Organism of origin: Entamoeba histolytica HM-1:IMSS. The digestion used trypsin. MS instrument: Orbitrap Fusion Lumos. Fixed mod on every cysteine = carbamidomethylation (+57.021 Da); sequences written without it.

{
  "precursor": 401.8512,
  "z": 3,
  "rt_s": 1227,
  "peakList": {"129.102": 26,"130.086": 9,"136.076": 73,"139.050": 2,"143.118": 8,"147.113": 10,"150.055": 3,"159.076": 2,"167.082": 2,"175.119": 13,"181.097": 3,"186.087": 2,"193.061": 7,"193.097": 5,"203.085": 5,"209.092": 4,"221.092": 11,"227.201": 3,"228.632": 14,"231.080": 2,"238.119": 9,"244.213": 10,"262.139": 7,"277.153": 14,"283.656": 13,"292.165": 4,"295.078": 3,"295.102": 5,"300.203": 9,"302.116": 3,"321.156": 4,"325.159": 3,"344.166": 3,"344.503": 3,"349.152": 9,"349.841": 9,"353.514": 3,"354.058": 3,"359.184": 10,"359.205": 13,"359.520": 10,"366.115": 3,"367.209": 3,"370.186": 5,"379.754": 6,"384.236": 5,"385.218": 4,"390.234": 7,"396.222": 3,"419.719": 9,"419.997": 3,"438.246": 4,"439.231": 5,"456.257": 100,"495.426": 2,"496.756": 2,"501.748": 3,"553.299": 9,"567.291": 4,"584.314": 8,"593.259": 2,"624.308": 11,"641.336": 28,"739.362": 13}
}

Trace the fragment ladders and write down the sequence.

Precursor at m/z 401.8512 and 3+, hence neutral mass 1202.532 Da.

Start at 19.018 (water plus a proton) and follow the y series from the C-terminus:
y1 147.113: +128.095 = K
y2 262.139: +115.026 = D
y3 390.234: +128.095 = K
y4 553.299: +163.065 = Y
y 739.362: +186.063 = tentatively W, or A + D, or E + G, order unknown
Going from the last y ion to the whole peptide (MH+): 464.18 = a gap, left open

For the b series, read from the N-terminus and start from a proton (1.007):
b2 295.078: +294.071 = tentatively M(+15.99) + M(+15.99)
b3 366.115: +71.037 = A

Between the cleavages of b 366.115 and y 739.362, by the precursor mass: 99.07 = V

Putting the steps together: [294.071 Da]AV[186.063 Da]YKDK. This is not a full sequence.

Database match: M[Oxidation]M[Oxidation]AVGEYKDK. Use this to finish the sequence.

- M[Oxidation]M[Oxidation]: calculated 294.071, observed 294.071
- GE: calculated 186.064, observed 186.063
Peptide mass: 1202.531 Da (calculated).

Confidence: very high
Identified fragments: 136.076 [immonium Y] | 129.102 [y1-H2O+] | 277.153 [y4++] | 739.362 [y6+] | 147.113 [y1+] | 553.299 [y4+] | 130.086 [y1-NH3+] | 419.719 [y7++] | 262.139 [y2+] | 390.234 [y3+] | 370.186 [y6++] | 295.078 [b2+] | 302.116 [b3-CH4SO+] | 366.115 [b3+] | 231.080 [b2-CH4SO+]
Looks chimeric with: YGQPPSR, charge 2, m/z 402.70; its peaks: 175.119 [y1+] | 221.092 [b2+] | 349.152 [b3+] | 359.205 [y3+] | 456.257 [y4+] | 584.314 [y5+] | 641.336 [y6+]